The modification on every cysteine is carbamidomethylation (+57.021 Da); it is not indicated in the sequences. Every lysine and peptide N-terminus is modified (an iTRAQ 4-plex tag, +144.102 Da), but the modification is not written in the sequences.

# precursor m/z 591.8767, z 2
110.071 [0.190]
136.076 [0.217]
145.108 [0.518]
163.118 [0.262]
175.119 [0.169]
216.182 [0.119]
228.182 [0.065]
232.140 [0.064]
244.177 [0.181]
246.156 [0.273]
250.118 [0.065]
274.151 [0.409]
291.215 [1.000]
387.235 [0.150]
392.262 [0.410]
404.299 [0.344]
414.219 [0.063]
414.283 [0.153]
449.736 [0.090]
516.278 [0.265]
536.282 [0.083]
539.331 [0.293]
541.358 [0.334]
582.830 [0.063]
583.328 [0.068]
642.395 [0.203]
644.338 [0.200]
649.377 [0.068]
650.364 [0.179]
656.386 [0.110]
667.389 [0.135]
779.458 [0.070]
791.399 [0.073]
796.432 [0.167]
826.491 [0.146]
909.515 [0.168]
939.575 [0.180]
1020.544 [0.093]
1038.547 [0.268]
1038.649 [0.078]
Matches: {"VIGIDHIK": 0.99}
Mods: only the fixed ones; Elemental formula: C49[13C]6H95N13[15N]2O13; Calculated monoisotopic mass: 1181.7376 Da; Precursor error: +1.1 ppm; Matched intensity: 44%; Cleavages seen: 7 of 7; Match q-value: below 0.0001; From protein: Protein-L-isoaspartate(D-aspartate) O-methyltransferase (Pcmt1, P23506); Observed mass: 1181.739 Da
Peak labels:
  291.22 y1
  404.30 y2
  541.36 y3
  656.39 y4
  826.49 y6
  939.58 y7
  244.18 b1
  414.28 b3
  642.40 b5
  779.46 b6
  216.18 a1
  110.07 immonium H
  145.11 intact tag

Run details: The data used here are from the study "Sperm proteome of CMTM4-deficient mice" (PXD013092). organism=Mus musculus. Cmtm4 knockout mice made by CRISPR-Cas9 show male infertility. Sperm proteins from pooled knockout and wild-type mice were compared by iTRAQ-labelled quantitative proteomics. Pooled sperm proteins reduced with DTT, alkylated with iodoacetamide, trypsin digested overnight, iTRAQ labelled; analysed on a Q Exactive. The peptides come from proteins digested with trypsin. Measurements were performed with Q Exactive as the instrument.